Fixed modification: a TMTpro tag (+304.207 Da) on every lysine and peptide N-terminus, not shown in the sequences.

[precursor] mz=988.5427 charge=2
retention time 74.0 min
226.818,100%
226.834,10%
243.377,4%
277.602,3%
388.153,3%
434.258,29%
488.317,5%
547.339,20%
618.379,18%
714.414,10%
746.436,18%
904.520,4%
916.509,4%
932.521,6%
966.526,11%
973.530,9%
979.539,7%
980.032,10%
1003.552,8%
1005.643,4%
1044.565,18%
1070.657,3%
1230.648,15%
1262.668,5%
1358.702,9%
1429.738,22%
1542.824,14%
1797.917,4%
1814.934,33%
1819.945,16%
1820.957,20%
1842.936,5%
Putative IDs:
- EIAQWAGTTPETVIR | 99%
Error: +0.5 ppm | Matched intensity: 52% | Cleavages seen: 9 of 14 | From protein: Transcriptional regulatory protein (Bd2590, Q6MK24) | Location: 185-199 | Observed mass: 1975.071 Da
Explained peaks: 488.317 is y4; 714.414 is y6; 916.509 is y8; 973.530 is y9; 1044.565 is y10; 1230.648 is y11; 1358.702 is y12; 1429.738 is y13; 1542.824 is y14; 434.258 is b1; 547.339 is b2; 618.379 is b3; 746.436 is b4; 932.521 is b5; 1003.552 is b6; 1262.668 is b9; 904.520 is a5; 979.539 is prec-H2O++; 980.032 is prec-NH3++

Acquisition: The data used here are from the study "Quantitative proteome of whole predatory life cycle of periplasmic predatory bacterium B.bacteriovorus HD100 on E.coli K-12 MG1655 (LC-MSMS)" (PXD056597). This one is from Bdellovibrio bacteriovorus HD100. Sample conditions: strain: HD100 and K-12 MG1655; material: cell pellet; genotype: wild type; medium: Ca/HEPES buffer. Protein cleavage by trypsin. Mass spectrometer: Orbitrap Fusion Lumos.